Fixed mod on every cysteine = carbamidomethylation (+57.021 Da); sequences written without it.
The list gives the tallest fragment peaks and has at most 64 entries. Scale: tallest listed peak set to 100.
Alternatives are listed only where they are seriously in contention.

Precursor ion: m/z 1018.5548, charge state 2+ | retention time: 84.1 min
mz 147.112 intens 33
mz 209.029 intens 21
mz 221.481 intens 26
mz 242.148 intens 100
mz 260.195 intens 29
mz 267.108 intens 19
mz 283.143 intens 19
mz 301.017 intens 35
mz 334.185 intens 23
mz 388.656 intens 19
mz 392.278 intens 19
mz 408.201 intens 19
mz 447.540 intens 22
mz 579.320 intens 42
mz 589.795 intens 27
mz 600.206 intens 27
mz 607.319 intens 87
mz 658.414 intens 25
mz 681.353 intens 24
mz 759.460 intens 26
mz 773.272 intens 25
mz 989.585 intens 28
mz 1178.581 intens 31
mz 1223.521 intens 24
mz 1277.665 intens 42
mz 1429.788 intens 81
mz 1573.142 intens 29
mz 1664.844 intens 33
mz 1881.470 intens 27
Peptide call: IQVEHPITEMVTGIDLIK
ID confidence: 90%
Modified residues: none; Molecular formula: C91H154N22O28S; Precursor error: -3.6 ppm; Share of listed intensity explained: 59%; Backbone bonds with an ion: 7 of 17; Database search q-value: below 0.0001; Species: Nitrospira moscoviensis; Measured neutral mass: 2035.095 Da; Order not fixed by the main ion series: I1-Q2, V3-H5, P6-M10, G13-L16
Interpreted peaks: 147.112: y1, 242.148: b2, 260.195: y2, 267.108: internal EH, 579.320: a5, 589.795: b10^2+, 607.319: b5, 658.414: y6, 681.353: b12-NH3^2+, 759.460: y7, 1178.581: b10, 1277.665: b11, 1429.788: y13

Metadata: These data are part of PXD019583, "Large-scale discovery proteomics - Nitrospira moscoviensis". The sample derives from Nitrospira moscoviensis. Cleaved with trypsin. Data acquired on Q Exactive.